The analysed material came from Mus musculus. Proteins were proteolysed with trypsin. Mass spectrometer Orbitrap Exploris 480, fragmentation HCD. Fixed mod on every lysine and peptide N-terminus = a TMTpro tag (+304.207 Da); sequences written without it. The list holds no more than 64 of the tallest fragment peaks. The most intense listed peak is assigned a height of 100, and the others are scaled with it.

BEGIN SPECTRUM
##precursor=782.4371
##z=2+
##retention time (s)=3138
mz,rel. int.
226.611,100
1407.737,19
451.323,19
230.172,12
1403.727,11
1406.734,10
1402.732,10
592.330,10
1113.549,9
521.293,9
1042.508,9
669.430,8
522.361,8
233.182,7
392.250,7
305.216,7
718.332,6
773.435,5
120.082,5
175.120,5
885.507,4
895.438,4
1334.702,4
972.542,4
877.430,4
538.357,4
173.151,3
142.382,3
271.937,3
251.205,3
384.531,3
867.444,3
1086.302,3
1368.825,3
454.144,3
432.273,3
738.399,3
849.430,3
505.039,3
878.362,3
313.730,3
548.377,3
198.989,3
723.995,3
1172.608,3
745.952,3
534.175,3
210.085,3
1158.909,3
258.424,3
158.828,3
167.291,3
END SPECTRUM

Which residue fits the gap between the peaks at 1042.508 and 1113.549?
Delta = 71.041; match: alanine (A) (residue mass 71.037).

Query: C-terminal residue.
Residue: lysine (K).

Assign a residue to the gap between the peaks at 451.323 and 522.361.
Taking the difference yields 71.038, in agreement with alanine (A), residue mass 71.037.

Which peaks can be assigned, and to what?
451.323 = y1 +K, 522.361 = y2 +A, 669.430 = y3 +F, 885.507 = y5 +SE, 972.542 = y6 +S, 392.250 = b1 +S, 521.293 = b2 +E, 592.330 = b3 +A, 895.438 = b6 +SSE, 1042.508 = b7 +F, 1113.549 = b8 +A, 877.430 = b6-H2O, 867.444 = a6, 773.435 = precursor-H2O++, 120.082 = F immonium, 305.216 = whole tag

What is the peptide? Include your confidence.
SEASSEFAK
Estimated probability: 99%

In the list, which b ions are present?
b1, b2, b3, b6, b7 and b8.

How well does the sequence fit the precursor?
Calc. m/z 782.4291, error +10.2 ppm.